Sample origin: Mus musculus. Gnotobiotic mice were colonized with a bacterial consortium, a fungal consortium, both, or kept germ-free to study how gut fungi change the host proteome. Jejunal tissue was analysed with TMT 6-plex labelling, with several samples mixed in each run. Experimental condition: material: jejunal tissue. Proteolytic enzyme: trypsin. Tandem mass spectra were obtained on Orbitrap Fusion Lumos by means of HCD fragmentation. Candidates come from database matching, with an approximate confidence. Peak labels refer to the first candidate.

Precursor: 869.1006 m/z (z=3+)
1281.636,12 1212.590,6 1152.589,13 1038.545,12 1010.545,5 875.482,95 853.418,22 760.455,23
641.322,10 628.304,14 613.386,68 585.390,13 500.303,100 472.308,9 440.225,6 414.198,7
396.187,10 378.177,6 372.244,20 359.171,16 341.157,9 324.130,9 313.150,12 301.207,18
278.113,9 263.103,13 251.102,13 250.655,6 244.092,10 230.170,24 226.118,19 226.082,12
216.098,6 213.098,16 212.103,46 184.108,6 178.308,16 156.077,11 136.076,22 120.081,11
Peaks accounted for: 120.081 is F immonium; 136.076 is Y immonium; 156.077 is y1; 212.103 is y4-NH3++; 213.098 is y2; 216.098 is QS internal; 226.082 is NE-H2O internal; 226.118 is PQ internal; 230.170 is cleaved tag; 244.092 is NE internal; 263.103 is FD internal; 278.113 is YN internal; 301.207 is b1; 313.150 is PQS internal; 324.130 is y3-NH3; 341.157 is y3; 359.171 is PNF internal; 372.244 is b2; 414.198 is PQST internal; 440.225 is y4; 472.308 is a3; 500.303 is b3; 585.390 is a4; 613.386 is b4; 628.304 is y6; 641.322 is PQSTVQ internal; 760.455 is b5; 853.418 is y8; 875.482 is b6; 1010.545 is a7; 1038.545 is b7; 1152.589 is b8; 1281.636 is b9
Peptide: [+229.1629]-AAQIFDYNEIPNFPQSTVQGH (near certain)
Mods: a TMT 6/10/11-plex tag on the N-terminus; Molecular formula: C115[13C]4H174N29[15N]O36; Share of listed intensity explained: 92%; Cleavages seen: 15 of 20; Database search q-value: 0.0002; Protein: Purine nucleoside phosphorylase (Pnp2, Q9D8C9); Protein positions: 59-79; Protein's organism: Mus musculus; Observed mass: 2604.280 Da; Termini: one end was not made by the enzyme